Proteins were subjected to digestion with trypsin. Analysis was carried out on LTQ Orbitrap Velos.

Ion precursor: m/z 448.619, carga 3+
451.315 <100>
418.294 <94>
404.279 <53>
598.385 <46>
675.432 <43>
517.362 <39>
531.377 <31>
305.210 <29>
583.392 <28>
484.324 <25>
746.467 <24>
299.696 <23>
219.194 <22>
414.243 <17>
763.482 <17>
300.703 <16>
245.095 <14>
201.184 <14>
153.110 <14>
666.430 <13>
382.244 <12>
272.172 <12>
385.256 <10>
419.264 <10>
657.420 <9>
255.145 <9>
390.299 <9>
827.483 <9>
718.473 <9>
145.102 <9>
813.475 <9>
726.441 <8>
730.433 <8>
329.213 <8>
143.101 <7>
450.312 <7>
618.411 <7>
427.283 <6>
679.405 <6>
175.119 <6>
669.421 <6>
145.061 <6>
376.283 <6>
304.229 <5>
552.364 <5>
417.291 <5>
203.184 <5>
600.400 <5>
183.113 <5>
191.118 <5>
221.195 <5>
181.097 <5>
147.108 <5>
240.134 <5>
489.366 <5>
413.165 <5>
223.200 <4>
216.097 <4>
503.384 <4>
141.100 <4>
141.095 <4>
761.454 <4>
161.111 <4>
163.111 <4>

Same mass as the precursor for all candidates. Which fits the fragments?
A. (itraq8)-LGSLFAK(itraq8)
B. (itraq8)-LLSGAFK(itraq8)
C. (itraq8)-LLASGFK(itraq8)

Candidate B. The matched b and y ions number 4 for A, 11 for B and 7 for C.

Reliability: 99%
Peaks accounted for: {"451.315": "y1", "598.385": "y2", "299.696": "y2²⁺", "669.421": "y3", "726.441": "y4", "813.475": "y5", "418.294": "b1", "531.377": "b2", "618.411": "b3", "675.432": "b4", "746.467": "b5", "600.400": "b3-H2O", "657.420": "b4-H2O", "390.299": "a1", "503.384": "a2", "718.473": "a5", "145.061": "internal-SG", "216.097": "internal-SGA", "305.210": "cleaved tag"}